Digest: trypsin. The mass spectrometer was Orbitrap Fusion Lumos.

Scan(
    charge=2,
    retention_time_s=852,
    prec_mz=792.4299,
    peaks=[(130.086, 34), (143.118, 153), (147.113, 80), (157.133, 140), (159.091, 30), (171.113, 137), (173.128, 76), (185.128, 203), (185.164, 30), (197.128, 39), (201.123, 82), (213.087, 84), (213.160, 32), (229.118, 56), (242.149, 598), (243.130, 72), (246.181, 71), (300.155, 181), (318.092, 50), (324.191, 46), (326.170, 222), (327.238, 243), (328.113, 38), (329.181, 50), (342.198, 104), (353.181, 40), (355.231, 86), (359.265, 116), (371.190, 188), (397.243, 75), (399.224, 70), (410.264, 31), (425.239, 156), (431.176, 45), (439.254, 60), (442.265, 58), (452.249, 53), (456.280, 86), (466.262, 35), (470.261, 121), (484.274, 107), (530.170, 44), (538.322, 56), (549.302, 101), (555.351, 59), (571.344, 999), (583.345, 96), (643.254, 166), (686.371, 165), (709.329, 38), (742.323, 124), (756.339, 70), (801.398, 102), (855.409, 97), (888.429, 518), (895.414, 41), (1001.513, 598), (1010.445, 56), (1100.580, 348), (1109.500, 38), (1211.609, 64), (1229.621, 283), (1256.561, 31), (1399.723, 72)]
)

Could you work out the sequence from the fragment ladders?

Precursor m/z 792.4299, charge 2+, neutral mass 1582.845 Da.

y-ion ladder, read starting at the C-terminus, from H2O plus a proton (19.018):
y1 147.113: +128.095 = K
y2 246.181: +99.068 = V
y3 359.265: +113.084 = L/I
y5 571.344: +212.079 = tentatively D + P, order unknown
y6 686.371: +115.027 = D
y7 801.398: +115.027 = D
y8 888.429: +87.031 = S
y9 1001.513: +113.084 = L/I
y10 1100.580: +99.067 = V
y11 1229.621: +129.041 = E
y13 1399.723: +170.102 = tentatively A + V, or G + L/I, order unknown
Remainder from the last y ion to MH+: 184.13 = tentatively A + L/I, order unknown

The b ions, taken from the N-terminus, build up from a proton (1.007):
b2 185.128: +184.121 = tentatively A + L/I, order unknown
b3 242.149: +57.021 = G
b4 355.231: +113.082 = L/I
b5 484.274: +129.043 = E
b6 583.345: +99.071 = V

From these steps alone: {184.121}GLEVLSDD{212.079}LVK. Mass does not tell L from I, so L stands for either.

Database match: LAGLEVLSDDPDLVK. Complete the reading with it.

184.121 = LA (calculated 184.121)
212.079 = PD (calculated 212.080)
The whole peptide comes to 1582.845 Da, against 1582.845 measured.

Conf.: secure
Matched peaks: 147.113 y1, 246.181 y2, 359.265 y3, 571.344 y5, 686.371 y6, 801.398 y7, 888.429 y8, 1001.513 y9, 1100.580 y10, 1229.621 y11, 1399.723 y13, 185.128 b2, 242.149 b3, 355.231 b4, 484.274 b5, 583.345 b6, 130.086 y1-NH3, 456.280 y4-H2O, 1211.609 y11-H2O, 466.262 b5-H2O, 157.133 a2, 327.238 a4, 555.351 a6, 143.118 internal GL-CO, 171.113 internal GL, 173.128 internal LS-CO, 185.164 internal VL-CO, 201.123 internal LS, 213.087 internal DP, 213.160 internal VL, 229.118 internal EV, 300.155 internal GLE, 318.092 internal SDD, 326.170 internal PDL, 328.113 internal DDP, 371.190 internal AGLE, 399.224 internal GLEV, 425.239 internal PDLV, 431.176 internal LSDD